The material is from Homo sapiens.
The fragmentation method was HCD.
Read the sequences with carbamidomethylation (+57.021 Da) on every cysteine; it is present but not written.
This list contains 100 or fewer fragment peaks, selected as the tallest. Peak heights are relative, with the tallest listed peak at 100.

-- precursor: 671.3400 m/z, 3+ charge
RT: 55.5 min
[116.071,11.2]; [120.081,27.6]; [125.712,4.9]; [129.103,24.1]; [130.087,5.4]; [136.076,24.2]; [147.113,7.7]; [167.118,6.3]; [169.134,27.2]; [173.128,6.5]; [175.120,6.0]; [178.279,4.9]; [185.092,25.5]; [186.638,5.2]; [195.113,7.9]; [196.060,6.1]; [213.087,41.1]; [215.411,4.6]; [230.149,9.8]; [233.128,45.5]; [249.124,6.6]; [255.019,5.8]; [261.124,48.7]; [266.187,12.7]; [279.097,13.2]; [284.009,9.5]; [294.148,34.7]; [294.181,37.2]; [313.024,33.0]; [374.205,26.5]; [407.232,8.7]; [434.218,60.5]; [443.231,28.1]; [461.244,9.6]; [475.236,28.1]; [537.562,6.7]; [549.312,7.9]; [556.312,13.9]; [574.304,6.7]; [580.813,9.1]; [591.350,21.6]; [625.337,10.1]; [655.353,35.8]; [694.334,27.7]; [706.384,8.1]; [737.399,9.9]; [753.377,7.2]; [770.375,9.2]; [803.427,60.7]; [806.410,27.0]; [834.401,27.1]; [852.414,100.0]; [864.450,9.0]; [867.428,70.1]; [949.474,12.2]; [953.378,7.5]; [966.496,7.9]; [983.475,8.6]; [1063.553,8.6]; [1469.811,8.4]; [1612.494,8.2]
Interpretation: PYLSIYDPPVPDFTIM(ox)K (prob. 99%)
Modifications: oxidation on M16 | Formula: C96H142N18O27S | Calculated monoisotopic mass: 2011.0013 Da | Protein: Mannose-6-phosphate isomerase (MPI, P34949) | Taxon: Homo sapiens | Stretches of unproven order: P1-Y2, I5-D7, F13-T14
Peak annotations:
120.08  F immonium
129.10  y1-H2O
130.09  y1-NH3
136.08  Y immonium
147.11  y1
167.12  int(PP-CO)
185.09  int(DP-CO)
195.11  int(PP)
213.09  int(DP)
230.15  y2-CH4SO
233.13  a2
249.12  int(FT)
261.12  b2
279.10  int(YD)
294.15  y2
294.18  int(PPV)
374.21  b3
407.23  y3
434.22  y7++
443.23  b4-H2O
461.24  b4
475.24  y8-NH3++
556.31  b5-H2O
591.35  y5-CH4SO
655.35  y5
770.38  y6
803.43  y7-CH4SO
834.40  b7-H2O
852.41  b7
867.43  y7
949.47  b8
966.50  y8
1063.55  y9